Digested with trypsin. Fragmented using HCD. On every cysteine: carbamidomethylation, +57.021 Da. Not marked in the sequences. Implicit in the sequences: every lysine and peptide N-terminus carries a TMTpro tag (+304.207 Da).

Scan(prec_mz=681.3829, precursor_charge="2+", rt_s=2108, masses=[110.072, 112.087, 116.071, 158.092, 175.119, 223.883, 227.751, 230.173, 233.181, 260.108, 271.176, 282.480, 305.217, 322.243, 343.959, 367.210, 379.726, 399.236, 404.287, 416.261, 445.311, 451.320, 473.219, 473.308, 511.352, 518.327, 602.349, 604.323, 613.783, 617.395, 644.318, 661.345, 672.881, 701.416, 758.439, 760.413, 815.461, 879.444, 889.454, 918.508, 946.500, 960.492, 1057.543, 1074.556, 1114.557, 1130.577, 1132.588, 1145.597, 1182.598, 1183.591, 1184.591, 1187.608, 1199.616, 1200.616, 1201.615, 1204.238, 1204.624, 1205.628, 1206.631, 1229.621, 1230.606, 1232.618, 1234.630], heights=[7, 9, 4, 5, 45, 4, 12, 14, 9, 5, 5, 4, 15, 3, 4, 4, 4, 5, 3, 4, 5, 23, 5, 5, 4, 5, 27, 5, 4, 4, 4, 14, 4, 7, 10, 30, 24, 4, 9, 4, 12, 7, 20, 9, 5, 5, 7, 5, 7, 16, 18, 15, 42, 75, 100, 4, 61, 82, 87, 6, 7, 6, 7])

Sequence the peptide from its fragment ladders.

Neutral precursor mass: 1360.751 Da, from m/z 681.3829 at charge 2+.

y ladder (C-terminus first), start = water + proton (19.018):
y1 175.119: +156.101 = R
y3 416.261: +241.142 = maybe L/I + Q; order not shown
y5 604.323: +188.062 = maybe G + M, or S + T; order not shown
y6 661.345: +57.022 = G
y7 760.413: +99.068 = V
y8 889.454: +129.041 = E
y9 960.492: +71.038 = A
From the final y ion to the whole peptide (MH+): 401.27 = P with the terminal +304.21

Reading the b ions from the N-terminus, with a proton (1.007) as the start:
b2 473.308: +472.301 = maybe A + P, after taking off the terminal +304.21; order not shown
b3 602.349: +129.041 = E
b4 701.416: +99.067 = V
b5 758.439: +57.023 = G
b6 815.461: +57.022 = G
b7 946.500: +131.039 = M
b8 1074.556: +128.056 = Q
Final b -> MH+ less water: 269.19 = maybe L/I + R; order not shown

Given the precursor mass, the b ion at 1074.556 and the y ion at 175.119 break bonds that are 113.09 apart: L/I

matched_peptide = PAEVGGMQLR; calculated_mass = 1360.746 Da. These steps cannot tell L from I.

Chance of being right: 0.99
Marked peaks:
Imm-R-NH3 112.087
y1-NH3 158.092
y1 175.119
y2-NH3 271.176
y3-NH3 399.236
y3 416.261
a2 445.311
b2 473.308
b3 602.349
y5 604.323
y6-NH3 644.318
y6 661.345
b4 701.416
b5 758.439
y7 760.413
b6 815.461
y8 889.454
a7 918.508
b7 946.500
y9 960.492
b8 1074.556